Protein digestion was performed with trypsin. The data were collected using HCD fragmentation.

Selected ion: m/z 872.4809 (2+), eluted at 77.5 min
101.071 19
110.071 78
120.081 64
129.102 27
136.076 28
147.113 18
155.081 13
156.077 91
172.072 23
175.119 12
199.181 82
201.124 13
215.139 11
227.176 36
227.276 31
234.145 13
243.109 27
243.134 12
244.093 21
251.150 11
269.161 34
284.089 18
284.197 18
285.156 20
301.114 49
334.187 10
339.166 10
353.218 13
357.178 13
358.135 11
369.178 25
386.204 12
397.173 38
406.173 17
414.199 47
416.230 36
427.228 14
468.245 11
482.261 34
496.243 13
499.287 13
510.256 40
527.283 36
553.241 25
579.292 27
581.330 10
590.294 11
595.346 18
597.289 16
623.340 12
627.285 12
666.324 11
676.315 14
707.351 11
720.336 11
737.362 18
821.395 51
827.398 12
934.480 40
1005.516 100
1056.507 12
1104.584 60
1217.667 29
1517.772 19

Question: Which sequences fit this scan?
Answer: {"LLGNELVAINQYFLH": "99%"}

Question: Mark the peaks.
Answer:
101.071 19 Q immonium
110.071 78 H immonium
120.081 64 F immonium
129.102 27 ?
136.076 28 Y immonium
147.113 18 ?
155.081 13 ?
156.077 91 y(1)
172.072 23 internal-GN
175.119 12 ?
199.181 82 a(2)
201.124 13 ?
215.139 11 internal-EL-28
227.176 36 b(2)
227.276 31 ?
234.145 13 ?
243.109 27 internal-NQ
243.134 12 internal-EL
244.093 21 internal-NE
251.150 11 y(2)-18
269.161 34 y(2)
284.089 18 ?
284.197 18 b(3)
285.156 20 internal-LGN
301.114 49 internal-GNE
334.187 10 ?
339.166 10 internal-NEL-18
353.218 13 ?
357.178 13 internal-NEL
358.135 11 ?
369.178 25 ?
386.204 12 ?
397.173 38 ?
406.173 17 internal-NQY
414.199 47 internal-LGNE
416.230 36 y(3)
427.228 14 internal-AINQ
468.245 11 ?
482.261 34 ?
496.243 13 ?
499.287 13 a(5)
510.256 40 b(5)-17
527.283 36 b(5)
553.241 25 internal-NQYF
579.292 27 y(4)
581.330 10 ?
590.294 11 ?
595.346 18 ?
597.289 16 ?
623.340 12 b(6)-17
627.285 12 ?
666.324 11 ?
676.315 14 ?
707.351 11 y(5)
720.336 11 ?
737.362 18 ?
821.395 51 y(6)
827.398 12 ?
934.480 40 y(7)
1005.516 100 y(8)
1056.507 12 ?
1104.584 60 y(9)
1217.667 29 y(10)
1517.772 19 y(13)

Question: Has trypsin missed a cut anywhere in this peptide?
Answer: None present.